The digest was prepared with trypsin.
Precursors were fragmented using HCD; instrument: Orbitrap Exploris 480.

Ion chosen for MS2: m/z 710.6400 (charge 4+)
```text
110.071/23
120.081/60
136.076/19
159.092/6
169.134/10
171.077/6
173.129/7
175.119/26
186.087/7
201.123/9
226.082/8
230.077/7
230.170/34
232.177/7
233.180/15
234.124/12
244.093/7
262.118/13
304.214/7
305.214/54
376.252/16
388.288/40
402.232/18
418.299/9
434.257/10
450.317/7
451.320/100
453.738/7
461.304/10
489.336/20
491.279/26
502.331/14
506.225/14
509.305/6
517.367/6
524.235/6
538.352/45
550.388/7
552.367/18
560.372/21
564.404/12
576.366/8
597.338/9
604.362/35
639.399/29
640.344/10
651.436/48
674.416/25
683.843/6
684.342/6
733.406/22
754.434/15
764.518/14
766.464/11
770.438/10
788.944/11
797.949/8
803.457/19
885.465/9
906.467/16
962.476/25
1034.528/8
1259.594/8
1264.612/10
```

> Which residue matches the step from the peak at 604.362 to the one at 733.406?
The separation is 129.044, consistent with glutamate (E) at residue mass 129.043.

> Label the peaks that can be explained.
* 120.081 = Imm-F
* 305.214 = tag ion
* 434.257 = b1
* 451.320 = y1
* 491.279 = b2
* 538.352 = y2
* 576.366 = a3
* 604.362 = b3
* 639.399 = y3
* 733.406 = b4
* 754.434 = b8^2+
* 770.438 = y4
* 788.944 = b9-H2O^2+
* 797.949 = b9^2+
* 885.465 = y5
* 962.476 = b6

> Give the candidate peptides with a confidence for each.
(tmtpro)-EGLENDLK(tmtpro)SVNFDMTSK(tmtpro)
Confidence: high

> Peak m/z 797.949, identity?
m/z 797.949 corresponds to b9^2+, i.e. the first 9 residues (EGLENDLKS), charge 2+.

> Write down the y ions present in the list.
y1, y2, y3, y4 and y5.

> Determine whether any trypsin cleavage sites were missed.
Missed sites: 1, after K8.